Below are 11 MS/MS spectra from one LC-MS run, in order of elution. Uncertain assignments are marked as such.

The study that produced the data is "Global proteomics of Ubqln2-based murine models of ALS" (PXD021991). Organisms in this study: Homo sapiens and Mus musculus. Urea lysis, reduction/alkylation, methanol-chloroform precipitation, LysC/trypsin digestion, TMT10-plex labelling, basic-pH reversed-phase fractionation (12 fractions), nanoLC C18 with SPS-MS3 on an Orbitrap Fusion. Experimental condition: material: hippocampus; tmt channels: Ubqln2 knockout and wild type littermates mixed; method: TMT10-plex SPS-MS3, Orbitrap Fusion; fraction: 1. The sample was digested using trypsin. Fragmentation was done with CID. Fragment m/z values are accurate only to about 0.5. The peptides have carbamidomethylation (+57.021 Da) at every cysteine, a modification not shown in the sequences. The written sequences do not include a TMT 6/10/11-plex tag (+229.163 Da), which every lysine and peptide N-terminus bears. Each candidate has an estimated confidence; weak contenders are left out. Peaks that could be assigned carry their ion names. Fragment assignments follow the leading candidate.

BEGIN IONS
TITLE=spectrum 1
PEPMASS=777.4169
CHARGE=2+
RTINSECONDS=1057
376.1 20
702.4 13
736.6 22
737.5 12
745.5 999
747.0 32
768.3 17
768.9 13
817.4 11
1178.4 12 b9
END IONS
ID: SSGM(ox)EAQLEK [highly likely]
Precursor mass error: +1.3 ppm
Intensity explained: 1%
Backbone bonds with an ion: 1 of 9

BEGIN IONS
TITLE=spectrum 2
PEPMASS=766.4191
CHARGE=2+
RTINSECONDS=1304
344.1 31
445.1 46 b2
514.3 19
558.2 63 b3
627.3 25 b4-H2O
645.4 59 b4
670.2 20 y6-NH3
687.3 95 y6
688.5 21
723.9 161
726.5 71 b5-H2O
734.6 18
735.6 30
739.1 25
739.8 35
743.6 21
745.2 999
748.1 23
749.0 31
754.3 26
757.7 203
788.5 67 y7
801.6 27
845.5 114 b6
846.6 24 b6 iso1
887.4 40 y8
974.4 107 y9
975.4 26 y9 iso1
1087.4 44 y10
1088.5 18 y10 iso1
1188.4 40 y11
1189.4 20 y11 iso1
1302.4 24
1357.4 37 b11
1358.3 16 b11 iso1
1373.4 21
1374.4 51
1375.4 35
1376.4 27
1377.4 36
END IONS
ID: NTLSVTPTGQER [almost certain]
Precursor mass error: +2.1 ppm
Intensity explained: 33%
Backbone bonds with an ion: 7 of 11

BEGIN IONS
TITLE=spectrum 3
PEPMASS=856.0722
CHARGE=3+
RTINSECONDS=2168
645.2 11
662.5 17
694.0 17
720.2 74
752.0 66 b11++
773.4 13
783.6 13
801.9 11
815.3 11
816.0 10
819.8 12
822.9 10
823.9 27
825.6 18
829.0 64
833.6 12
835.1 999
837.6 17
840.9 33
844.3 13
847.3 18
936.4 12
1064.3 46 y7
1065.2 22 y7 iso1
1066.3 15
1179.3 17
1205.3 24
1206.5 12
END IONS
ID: TQRPAM(ox)VQTEDQYQFCYR [highly likely]
Precursor mass error: +0.2 ppm
Intensity explained: 8%
Backbone bonds with an ion: 1 of 17

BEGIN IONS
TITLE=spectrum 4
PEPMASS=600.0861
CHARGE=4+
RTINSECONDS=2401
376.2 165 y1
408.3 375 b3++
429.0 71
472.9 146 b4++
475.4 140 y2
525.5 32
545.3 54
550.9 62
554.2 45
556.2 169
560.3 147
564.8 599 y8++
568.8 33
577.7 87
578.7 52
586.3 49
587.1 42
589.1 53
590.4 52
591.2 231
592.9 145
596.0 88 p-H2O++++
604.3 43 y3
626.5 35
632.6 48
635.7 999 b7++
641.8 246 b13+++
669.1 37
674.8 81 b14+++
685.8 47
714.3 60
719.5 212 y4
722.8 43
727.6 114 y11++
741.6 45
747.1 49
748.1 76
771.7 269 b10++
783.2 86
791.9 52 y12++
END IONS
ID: IKDEPIDTGNHDEVK [almost certain]
Precursor mass error: -0.1 ppm
Intensity explained: 66%
Backbone bonds with an ion: 8 of 14

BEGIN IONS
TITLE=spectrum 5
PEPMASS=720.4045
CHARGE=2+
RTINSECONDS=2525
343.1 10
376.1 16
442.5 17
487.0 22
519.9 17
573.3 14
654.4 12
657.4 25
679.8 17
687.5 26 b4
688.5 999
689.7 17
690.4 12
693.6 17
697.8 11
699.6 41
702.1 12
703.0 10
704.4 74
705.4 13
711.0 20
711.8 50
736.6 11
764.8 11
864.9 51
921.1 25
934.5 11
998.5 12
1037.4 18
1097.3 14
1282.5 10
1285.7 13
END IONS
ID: LVMNTM(ox)EK [highly likely]
Precursor mass error: +1.0 ppm
Intensity explained: 2%
Backbone bonds with an ion: 1 of 7

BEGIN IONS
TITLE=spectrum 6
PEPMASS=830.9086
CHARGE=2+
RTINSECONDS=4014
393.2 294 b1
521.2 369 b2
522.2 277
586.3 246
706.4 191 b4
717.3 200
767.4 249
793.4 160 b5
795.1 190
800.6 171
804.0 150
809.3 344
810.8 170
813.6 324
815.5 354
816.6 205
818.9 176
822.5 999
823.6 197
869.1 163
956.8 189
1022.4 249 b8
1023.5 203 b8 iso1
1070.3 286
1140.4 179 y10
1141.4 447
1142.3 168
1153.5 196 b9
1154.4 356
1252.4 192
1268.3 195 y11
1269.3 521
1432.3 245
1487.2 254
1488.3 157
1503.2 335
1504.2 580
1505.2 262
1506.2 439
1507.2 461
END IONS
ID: YQANSGTAMWFR [almost certain]
Precursor mass error: -0.2 ppm
Intensity explained: 18%
Backbone bonds with an ion: 6 of 11

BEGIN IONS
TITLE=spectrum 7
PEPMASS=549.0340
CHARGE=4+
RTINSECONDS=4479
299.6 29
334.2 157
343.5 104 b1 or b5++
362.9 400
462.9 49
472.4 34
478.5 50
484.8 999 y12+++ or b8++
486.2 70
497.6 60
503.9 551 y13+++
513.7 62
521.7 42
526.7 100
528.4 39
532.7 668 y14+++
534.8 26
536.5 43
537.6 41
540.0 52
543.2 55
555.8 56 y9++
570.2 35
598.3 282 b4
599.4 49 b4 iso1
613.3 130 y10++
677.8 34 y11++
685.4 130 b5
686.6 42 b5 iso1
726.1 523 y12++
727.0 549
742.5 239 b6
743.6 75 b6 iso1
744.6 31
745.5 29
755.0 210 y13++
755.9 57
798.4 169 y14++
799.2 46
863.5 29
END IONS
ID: LAAISGPEDGEIHPEICR [almost certain]
Precursor mass error: -1.3 ppm
Intensity explained: 67%
Backbone bonds with an ion: 6 of 17

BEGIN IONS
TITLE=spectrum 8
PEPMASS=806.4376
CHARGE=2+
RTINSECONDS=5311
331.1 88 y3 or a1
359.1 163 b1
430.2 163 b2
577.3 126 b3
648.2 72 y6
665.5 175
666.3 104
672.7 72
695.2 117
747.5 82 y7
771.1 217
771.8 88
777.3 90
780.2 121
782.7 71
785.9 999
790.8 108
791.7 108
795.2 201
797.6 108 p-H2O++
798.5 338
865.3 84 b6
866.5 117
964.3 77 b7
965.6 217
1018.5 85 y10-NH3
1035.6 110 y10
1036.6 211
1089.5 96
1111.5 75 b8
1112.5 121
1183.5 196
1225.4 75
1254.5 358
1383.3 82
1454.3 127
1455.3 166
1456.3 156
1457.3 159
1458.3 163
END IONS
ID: EAFSSNVFLGGVR [highly likely]
Precursor mass error: -0.8 ppm
Intensity explained: 20%
Backbone bonds with an ion: 6 of 12

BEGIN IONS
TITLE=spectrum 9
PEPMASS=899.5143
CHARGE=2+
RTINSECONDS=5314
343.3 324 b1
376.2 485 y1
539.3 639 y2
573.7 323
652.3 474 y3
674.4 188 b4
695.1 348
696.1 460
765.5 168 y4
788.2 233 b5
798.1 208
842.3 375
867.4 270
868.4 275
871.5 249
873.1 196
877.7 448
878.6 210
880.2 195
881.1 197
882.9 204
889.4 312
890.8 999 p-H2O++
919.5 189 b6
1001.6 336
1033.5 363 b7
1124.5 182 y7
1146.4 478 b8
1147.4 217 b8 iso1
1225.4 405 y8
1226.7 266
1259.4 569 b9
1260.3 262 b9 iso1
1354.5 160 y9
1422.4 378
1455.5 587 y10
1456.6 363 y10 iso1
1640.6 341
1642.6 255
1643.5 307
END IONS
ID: ITETNMNIIYK [almost certain]
Precursor mass error: +1.6 ppm
Intensity explained: 54%
Backbone bonds with an ion: 10 of 10

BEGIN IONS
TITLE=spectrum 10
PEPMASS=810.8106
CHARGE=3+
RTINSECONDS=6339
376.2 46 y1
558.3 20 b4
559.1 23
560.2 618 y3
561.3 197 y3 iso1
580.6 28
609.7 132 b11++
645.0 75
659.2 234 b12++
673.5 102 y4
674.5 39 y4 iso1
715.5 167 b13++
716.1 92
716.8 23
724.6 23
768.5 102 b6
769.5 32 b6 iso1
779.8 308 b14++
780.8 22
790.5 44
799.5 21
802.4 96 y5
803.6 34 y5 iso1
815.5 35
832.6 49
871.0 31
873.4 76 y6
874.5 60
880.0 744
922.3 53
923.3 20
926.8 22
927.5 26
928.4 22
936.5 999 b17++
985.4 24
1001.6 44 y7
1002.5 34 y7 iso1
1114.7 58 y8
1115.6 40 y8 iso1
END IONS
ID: TGLGPLPGTHGVLQAEIPSK [almost certain]
Precursor mass error: +2.1 ppm
Intensity explained: 70%
Backbone bonds with an ion: 10 of 19

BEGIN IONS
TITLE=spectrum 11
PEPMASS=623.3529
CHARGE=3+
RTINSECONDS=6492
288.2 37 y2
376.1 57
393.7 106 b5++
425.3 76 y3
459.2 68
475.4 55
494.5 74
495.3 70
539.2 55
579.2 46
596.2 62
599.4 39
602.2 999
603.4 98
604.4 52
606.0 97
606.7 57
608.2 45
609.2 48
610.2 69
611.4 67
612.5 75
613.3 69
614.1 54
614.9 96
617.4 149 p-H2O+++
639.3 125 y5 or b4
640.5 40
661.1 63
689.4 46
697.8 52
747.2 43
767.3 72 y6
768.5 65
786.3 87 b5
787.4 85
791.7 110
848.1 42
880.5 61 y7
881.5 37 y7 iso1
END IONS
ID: QLPAM(ox)MALQTLHLR [more likely than not] or QLPAMM(ox)ALQTLHLR [less likely]